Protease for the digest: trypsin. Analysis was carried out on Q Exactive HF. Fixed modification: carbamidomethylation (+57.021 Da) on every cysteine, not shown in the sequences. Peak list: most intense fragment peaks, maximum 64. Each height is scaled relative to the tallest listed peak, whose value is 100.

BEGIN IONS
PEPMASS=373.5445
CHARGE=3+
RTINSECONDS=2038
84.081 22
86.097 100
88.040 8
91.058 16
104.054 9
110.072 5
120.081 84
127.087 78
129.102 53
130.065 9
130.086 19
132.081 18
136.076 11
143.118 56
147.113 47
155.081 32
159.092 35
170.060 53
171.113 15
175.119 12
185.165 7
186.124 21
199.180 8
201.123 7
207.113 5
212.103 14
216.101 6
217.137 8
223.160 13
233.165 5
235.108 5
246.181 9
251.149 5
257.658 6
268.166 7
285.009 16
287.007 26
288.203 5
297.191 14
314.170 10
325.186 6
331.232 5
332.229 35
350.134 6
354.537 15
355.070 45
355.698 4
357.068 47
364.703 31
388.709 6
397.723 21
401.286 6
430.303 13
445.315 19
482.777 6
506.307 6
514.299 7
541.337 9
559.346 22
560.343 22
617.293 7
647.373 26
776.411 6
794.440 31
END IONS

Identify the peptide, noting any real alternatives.
GPGLFSDIGKK
Match confidence: high, 99%

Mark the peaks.
84.081 = immonium K-NH3, 86.097 = immonium L/I, 88.040 = immonium D, 120.081 = immonium F, 127.087 = a(2), 129.102 = y(1)-H2O, 130.086 = y(1)-NH3, 143.118 = int. GL-CO, 147.113 = y(1), 155.081 = b(2), 171.113 = int. GL, 186.124 = int. GK, 207.113 = int. FS-CO, 212.103 = b(3), 223.160 = y(4)++, 235.108 = int. FS, 268.166 = int. PGL, 297.191 = a(4), 325.186 = b(4), 332.229 = y(3), 350.134 = int. FSD, 354.537 = y(10)+++, 397.723 = y(7)++, 445.315 = y(4), 482.777 = y(9)++, 560.343 = y(5), 617.293 = int. PGLFSD, 647.373 = y(6), 794.440 = y(7)